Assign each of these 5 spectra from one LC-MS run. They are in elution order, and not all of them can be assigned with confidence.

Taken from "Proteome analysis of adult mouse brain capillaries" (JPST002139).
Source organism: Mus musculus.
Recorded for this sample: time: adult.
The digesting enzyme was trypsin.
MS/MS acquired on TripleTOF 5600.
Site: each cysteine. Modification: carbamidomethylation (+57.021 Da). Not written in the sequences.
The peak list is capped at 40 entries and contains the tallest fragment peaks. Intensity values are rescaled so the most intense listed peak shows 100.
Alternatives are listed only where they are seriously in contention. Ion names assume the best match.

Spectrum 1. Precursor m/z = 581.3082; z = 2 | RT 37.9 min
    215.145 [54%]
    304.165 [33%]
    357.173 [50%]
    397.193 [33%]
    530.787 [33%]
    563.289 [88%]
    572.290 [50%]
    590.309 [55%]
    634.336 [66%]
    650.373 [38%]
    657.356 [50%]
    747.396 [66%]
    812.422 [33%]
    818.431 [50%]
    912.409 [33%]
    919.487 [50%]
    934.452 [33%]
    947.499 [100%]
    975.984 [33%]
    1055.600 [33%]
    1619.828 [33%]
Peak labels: none
Interpretation: unassigned
Precursor neutral mass: 1160.602 Da

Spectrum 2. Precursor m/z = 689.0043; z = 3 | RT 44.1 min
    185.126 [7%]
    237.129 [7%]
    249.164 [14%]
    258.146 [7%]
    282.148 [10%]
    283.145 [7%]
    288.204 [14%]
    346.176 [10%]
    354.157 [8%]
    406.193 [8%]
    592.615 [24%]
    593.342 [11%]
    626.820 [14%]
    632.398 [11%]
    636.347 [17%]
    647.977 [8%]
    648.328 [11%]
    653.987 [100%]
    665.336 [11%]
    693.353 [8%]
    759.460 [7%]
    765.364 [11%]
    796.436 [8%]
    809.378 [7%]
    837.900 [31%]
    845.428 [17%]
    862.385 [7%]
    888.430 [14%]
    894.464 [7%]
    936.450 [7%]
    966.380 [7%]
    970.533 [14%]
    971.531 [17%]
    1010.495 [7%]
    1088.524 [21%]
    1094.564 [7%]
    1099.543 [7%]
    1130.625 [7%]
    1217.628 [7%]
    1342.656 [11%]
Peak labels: none
Interpretation: unknown
Precursor neutral mass: 2063.991 Da

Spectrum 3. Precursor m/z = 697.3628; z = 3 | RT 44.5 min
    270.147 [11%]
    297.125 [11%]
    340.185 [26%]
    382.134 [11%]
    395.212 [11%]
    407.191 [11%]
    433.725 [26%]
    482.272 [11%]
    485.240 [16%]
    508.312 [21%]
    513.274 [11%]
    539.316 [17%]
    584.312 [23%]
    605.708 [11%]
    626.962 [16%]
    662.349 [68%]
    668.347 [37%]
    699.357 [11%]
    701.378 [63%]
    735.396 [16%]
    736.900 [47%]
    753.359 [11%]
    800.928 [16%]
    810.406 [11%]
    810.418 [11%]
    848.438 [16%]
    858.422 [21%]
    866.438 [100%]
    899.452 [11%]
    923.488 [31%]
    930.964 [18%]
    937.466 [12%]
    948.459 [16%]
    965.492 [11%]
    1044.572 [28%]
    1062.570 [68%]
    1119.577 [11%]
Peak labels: none
Interpretation: none found
Precursor neutral mass: 2089.067 Da

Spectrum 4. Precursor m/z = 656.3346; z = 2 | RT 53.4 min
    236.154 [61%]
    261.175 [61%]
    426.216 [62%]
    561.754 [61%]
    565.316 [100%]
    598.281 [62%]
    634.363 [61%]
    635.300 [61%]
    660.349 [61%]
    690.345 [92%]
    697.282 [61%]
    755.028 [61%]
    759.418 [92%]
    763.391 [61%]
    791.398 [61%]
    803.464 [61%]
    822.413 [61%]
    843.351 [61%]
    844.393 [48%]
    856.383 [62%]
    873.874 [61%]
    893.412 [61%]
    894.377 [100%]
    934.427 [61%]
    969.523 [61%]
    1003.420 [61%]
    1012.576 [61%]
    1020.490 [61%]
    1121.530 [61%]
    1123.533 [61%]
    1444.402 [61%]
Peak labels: none
Interpretation: no confident match
Precursor neutral mass: 1310.655 Da

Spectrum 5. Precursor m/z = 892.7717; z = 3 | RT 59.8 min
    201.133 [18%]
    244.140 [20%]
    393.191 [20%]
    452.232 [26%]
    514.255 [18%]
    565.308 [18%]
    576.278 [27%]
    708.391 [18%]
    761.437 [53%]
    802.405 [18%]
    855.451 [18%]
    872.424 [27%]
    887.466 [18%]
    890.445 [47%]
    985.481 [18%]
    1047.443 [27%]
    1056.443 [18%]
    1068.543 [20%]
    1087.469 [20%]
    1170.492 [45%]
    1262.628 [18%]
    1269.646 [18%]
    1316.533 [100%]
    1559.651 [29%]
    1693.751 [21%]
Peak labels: 452.232 (y3); 565.308 (y4); 761.437 (y6); 985.481 (b8)
Interpretation: IFHDLDMLTTVQEENEPVIYNR
Confidence: about even
Also possible: none
Precursor neutral mass: 2675.293 Da